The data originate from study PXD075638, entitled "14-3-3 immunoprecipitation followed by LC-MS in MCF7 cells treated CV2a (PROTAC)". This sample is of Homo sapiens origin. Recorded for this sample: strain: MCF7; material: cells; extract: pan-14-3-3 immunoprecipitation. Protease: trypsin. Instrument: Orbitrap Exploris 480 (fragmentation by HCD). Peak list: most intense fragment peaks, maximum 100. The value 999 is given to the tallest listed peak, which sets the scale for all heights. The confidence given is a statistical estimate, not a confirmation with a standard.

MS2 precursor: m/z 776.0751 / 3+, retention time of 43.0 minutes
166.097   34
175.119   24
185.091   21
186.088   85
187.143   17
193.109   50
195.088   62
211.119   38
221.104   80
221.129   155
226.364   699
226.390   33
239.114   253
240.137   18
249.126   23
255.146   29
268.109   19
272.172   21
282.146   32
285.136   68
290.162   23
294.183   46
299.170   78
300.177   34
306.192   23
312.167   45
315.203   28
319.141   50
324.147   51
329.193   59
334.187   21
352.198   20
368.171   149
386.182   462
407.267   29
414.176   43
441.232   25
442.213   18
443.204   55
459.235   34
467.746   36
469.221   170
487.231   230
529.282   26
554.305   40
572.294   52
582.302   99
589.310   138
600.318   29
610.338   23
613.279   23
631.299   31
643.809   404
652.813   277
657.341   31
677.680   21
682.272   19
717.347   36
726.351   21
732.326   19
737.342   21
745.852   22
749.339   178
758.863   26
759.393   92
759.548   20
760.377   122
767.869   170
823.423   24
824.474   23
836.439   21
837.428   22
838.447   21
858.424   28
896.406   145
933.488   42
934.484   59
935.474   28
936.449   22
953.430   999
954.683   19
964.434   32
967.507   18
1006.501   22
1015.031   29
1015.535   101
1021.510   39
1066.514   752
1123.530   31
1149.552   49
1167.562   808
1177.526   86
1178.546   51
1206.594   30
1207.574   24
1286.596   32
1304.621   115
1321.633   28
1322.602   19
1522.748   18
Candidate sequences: no confident match
Precursor neutral mass: 2325.203 Da